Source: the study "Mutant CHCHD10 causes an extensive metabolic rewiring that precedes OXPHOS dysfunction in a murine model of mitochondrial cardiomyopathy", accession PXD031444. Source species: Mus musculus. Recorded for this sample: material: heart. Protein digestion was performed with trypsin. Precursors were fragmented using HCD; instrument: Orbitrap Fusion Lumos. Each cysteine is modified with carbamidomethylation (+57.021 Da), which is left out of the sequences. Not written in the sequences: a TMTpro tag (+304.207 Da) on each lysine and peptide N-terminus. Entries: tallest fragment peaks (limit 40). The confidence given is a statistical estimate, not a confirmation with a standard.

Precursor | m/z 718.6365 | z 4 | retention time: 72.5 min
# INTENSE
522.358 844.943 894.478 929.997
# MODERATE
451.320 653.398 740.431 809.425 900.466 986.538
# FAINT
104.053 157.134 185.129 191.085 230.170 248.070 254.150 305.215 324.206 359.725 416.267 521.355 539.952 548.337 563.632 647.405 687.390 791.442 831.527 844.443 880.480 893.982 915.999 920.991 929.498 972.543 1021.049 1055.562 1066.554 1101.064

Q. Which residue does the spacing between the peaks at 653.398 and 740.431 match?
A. The residue matching the gap of 87.033 is serine (S), residue mass 87.032.

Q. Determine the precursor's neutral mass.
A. In daltons, 2870.517, from (m/z − 1.00728) × 4.

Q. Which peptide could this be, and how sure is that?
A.
  TAAVALQEEREDAVALCSMAK (near certain, 99%)

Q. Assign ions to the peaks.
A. 104.053 M immonium; 157.134 internal-AL-28; 185.129 internal-AL; 248.070 internal-CS; 305.215 whole tag; 451.320 y1; 522.358 y2; 548.337 b3; 647.405 b4; 653.398 y3; 687.390 b10(2+); 740.431 y4; 809.425 b12(2+); 831.527 b6; 844.943 b13(2+); 894.478 b14(2+); 900.466 y5; 920.991 b15-18(2+); 929.997 b15(2+); 986.538 b16(2+); 1066.554 b17(2+); 1101.064 b18-18(2+)

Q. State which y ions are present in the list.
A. y1, y2, y3, y4 and y5.